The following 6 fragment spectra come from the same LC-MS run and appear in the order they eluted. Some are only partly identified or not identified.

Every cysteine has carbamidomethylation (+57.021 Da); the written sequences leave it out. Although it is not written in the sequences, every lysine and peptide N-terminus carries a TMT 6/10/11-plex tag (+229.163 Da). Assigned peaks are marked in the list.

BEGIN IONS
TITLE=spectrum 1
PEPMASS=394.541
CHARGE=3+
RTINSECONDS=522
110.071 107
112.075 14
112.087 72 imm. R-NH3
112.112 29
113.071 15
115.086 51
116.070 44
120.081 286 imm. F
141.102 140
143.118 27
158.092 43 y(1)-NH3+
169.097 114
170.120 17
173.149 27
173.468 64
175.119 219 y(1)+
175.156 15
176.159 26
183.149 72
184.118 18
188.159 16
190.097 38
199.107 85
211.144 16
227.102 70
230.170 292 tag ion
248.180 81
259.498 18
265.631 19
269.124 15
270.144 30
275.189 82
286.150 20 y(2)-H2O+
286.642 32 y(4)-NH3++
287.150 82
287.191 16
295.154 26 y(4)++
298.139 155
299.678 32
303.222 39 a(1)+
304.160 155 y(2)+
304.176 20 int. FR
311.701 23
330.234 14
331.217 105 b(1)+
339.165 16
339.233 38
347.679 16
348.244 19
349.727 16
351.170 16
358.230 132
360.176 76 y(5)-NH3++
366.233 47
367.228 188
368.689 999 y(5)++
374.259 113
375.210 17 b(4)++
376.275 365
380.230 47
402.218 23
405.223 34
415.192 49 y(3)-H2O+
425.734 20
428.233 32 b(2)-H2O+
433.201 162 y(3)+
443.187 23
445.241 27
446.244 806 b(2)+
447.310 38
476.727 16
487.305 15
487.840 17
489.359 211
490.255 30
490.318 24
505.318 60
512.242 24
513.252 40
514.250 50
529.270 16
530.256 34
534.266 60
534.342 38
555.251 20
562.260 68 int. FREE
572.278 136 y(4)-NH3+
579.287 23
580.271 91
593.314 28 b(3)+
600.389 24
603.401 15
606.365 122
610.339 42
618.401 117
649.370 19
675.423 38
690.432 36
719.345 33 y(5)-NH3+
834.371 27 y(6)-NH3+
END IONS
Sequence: TDFREER
Probability correct: 0.95
Cleavages seen: 6 of 6
Protein: Vacuolar import and degradation protein 21 (CTHT_0071480, G0SFN4)
Order not shown by the fragments: none

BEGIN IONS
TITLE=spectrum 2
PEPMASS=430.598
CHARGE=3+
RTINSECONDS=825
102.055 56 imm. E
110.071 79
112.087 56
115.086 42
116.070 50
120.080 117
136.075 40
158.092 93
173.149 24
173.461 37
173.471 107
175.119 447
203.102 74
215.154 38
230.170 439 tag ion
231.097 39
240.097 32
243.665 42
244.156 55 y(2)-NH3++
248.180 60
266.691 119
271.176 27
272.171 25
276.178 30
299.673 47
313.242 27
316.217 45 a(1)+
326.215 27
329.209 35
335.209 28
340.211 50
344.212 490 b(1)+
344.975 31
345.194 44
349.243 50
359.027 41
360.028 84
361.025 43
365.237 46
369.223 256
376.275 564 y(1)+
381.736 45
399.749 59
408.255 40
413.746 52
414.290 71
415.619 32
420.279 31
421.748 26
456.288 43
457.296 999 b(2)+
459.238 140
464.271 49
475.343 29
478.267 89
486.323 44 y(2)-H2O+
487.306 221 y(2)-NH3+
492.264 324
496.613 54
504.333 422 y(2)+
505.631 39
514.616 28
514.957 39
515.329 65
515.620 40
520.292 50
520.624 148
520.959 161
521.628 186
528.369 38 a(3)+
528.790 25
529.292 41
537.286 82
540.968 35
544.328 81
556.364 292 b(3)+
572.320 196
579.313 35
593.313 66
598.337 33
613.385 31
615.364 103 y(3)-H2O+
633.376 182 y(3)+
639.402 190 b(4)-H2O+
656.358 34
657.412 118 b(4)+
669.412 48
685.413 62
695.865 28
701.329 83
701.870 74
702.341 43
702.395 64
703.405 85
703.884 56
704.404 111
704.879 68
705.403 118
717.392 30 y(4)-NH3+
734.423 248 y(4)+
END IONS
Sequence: NIVTEQK
Probability correct: 0.95
Cleavages seen: 6 of 6
Protein: Ribosome biogenesis protein YTM1 (YTM1, G0SFB5)
Order not shown by the fragments: none

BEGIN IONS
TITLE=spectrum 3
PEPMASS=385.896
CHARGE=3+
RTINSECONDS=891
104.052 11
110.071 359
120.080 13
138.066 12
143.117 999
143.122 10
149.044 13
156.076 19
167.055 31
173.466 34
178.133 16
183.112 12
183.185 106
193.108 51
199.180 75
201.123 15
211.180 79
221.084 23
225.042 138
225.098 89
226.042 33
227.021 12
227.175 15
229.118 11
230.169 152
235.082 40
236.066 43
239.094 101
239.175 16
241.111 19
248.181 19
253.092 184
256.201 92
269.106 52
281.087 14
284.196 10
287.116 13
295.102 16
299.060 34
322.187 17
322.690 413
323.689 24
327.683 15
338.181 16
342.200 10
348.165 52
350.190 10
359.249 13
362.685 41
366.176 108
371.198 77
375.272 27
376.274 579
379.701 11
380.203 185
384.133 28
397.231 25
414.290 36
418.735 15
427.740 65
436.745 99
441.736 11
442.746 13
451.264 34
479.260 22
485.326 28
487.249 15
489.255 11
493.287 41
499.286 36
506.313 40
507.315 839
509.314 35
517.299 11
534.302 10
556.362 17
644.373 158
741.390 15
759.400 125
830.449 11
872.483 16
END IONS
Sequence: no peptide assigned

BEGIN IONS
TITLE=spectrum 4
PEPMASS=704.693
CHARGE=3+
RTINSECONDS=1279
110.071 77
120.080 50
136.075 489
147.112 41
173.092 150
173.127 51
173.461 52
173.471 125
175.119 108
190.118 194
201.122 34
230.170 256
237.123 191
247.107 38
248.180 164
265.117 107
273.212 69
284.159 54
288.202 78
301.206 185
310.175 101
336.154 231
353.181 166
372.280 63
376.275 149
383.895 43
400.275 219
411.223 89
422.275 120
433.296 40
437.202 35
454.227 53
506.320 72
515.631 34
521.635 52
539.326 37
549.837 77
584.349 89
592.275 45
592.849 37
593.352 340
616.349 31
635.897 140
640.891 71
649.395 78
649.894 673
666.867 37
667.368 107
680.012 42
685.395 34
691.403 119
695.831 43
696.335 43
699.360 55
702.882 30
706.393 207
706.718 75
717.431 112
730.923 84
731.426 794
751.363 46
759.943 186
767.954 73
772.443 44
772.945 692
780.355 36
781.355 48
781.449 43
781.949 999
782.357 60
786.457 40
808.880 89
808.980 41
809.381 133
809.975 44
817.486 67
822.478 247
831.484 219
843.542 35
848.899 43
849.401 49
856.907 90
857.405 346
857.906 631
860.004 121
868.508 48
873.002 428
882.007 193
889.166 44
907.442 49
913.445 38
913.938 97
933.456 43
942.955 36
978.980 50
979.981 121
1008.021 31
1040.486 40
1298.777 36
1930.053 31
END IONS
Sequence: unknown

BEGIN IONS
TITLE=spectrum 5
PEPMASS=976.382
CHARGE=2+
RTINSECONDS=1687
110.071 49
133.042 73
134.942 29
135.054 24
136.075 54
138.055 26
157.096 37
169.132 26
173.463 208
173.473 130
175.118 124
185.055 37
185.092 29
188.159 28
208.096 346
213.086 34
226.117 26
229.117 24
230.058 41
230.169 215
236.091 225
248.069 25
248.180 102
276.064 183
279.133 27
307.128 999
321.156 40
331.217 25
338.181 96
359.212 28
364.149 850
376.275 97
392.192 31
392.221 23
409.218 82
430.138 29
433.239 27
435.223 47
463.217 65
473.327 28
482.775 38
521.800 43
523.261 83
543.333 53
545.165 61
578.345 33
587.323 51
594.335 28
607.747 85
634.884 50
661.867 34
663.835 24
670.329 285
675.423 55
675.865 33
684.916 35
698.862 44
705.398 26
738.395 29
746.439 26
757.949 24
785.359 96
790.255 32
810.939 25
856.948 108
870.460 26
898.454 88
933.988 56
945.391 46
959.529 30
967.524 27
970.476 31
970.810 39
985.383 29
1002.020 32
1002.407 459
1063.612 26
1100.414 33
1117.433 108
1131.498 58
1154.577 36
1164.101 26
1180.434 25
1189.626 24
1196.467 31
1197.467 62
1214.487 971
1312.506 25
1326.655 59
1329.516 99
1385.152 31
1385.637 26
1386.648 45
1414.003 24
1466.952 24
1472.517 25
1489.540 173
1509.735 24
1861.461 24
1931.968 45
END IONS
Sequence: not identified

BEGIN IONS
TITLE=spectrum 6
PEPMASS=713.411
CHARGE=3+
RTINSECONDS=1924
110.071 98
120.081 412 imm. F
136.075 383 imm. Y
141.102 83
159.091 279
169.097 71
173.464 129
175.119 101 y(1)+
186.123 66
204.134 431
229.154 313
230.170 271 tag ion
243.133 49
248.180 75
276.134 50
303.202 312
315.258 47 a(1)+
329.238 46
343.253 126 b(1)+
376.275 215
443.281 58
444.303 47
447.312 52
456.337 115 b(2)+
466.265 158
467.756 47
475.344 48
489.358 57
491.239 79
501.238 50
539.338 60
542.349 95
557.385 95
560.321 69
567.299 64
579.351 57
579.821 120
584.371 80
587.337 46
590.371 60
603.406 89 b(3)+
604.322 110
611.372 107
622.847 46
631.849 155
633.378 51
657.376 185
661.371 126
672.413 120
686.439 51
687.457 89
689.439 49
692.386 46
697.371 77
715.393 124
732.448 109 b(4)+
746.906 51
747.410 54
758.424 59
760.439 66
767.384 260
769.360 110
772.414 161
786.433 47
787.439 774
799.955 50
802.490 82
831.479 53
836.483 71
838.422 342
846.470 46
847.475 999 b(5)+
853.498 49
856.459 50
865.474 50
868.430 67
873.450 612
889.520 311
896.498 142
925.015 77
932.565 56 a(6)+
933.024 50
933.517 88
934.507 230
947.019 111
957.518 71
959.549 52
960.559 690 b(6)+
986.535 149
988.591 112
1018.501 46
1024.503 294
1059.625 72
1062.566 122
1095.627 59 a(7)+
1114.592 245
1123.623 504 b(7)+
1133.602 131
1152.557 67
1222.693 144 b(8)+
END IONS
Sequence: ILFEDIYVKGTEPR
Probability correct: 0.70

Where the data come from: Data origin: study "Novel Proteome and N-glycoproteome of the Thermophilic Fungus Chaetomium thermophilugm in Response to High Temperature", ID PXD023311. Derived from Thermochaetoides thermophila. Sample details: strain: CGMCC 3.17990; material: mycelium; medium: CCM medium; time: 3 days growth; temperature: 30, 50 and 55 °C mixed in one TMT set; fraction: 2. Cleavage enzyme: trypsin. Mass spectrometer: Q Exactive Plus. Fragmentation method: HCD.